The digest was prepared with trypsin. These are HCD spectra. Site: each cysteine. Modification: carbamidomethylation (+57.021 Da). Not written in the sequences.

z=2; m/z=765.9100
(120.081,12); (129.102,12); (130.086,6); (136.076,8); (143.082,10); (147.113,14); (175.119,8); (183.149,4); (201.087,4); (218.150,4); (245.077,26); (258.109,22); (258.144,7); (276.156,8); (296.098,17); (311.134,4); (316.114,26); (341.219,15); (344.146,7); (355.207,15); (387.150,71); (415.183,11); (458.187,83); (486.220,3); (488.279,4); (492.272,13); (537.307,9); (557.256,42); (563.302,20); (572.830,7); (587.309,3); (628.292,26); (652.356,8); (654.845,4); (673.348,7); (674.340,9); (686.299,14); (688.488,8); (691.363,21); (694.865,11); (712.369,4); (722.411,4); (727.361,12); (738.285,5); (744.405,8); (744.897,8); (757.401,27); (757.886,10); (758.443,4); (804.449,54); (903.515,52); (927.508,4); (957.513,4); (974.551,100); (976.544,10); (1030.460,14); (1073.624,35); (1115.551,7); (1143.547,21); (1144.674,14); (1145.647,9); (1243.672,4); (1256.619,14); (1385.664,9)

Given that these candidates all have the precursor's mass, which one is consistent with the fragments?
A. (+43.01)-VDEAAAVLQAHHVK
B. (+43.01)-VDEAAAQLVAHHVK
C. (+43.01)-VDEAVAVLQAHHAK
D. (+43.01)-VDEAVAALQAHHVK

(+43.01)-VDEAVAVLQAHHAK, choice C.

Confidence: 99%
Labelled peaks: 129.102 -> y1-H2O; 130.086 -> y1-NH3; 143.082 -> b1; 147.113 -> y1; 201.087 -> internal-EA; 218.150 -> y2; 245.077 -> internal-DE; 258.109 -> b2; 316.114 -> internal-DEA; 341.219 -> internal-VLQ; 355.207 -> y3; 387.150 -> b3; 415.183 -> internal-DEAV; 458.187 -> b4; 492.272 -> y4; 537.307 -> y10++; 557.256 -> b5; 563.302 -> y5; 572.830 -> y11++; 628.292 -> b6; 674.340 -> y6-NH3; 691.363 -> y6; 694.865 -> y13++; 727.361 -> b7; 757.401 -> precursor-NH3++; 804.449 -> y7; 903.515 -> y8; 957.513 -> y9-NH3; 974.551 -> y9; 1073.624 -> y10; 1144.674 -> y11